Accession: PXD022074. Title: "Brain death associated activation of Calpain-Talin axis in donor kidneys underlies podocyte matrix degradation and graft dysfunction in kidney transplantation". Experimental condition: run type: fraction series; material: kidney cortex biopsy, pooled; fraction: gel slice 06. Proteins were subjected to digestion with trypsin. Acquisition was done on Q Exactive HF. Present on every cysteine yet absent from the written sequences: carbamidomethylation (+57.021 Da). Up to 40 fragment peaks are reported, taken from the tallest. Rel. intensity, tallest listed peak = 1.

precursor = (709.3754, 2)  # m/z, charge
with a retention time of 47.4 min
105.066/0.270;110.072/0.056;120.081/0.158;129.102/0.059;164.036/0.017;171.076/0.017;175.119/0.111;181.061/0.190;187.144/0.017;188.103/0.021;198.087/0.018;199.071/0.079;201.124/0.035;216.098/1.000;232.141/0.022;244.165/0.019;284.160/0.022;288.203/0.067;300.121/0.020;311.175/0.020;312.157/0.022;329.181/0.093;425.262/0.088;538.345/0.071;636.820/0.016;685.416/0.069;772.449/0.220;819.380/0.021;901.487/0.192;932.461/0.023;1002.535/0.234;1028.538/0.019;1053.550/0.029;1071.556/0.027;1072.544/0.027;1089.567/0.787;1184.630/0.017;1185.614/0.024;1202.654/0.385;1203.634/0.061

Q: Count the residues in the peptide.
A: It contains 12 residues.

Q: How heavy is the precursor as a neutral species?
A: A neutral mass of 1416.736 Da follows from (m/z − 1.00728) × 2.

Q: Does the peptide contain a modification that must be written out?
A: No.

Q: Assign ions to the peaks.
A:
mz,ion
175.119,y1
288.203,y2
425.262,y3
538.345,y4
685.416,y5
772.449,y6
901.487,y7
1002.535,y8
1089.567,y9
1202.654,y10
216.098,b2
329.181,b3
1071.556,y9-H2O
1072.544,y9-NH3
198.087,b2-H2O
199.071,b2-NH3
312.157,b3-NH3
188.103,a2
201.124,int. IS
110.072,imm. H
120.081,imm. F

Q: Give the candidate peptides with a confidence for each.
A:
1. SQISTESFLHLR, very high